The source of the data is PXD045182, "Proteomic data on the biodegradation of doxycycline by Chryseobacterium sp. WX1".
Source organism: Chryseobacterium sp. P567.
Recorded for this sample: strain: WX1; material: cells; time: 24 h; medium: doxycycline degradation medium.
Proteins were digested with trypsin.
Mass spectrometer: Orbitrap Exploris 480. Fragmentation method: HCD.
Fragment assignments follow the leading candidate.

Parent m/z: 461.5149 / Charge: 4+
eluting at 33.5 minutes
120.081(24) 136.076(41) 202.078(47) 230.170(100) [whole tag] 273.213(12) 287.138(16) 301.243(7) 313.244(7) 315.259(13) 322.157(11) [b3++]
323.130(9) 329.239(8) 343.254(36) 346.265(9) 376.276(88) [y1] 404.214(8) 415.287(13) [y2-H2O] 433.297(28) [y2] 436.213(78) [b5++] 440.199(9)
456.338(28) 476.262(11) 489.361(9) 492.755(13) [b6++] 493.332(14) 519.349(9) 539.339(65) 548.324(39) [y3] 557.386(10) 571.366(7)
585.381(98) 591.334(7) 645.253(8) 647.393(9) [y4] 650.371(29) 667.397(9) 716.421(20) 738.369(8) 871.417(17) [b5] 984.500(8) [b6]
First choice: [+229.1629]-HEM[+15.9949]LDLVIVDGK[+229.1629]
Assignment confidence: 65%
Runners-up: [+229.1629]-HEM[+15.9949]LDLVVIDGK[+229.1629] 30%
Precursor neutral mass: 1842.030 Da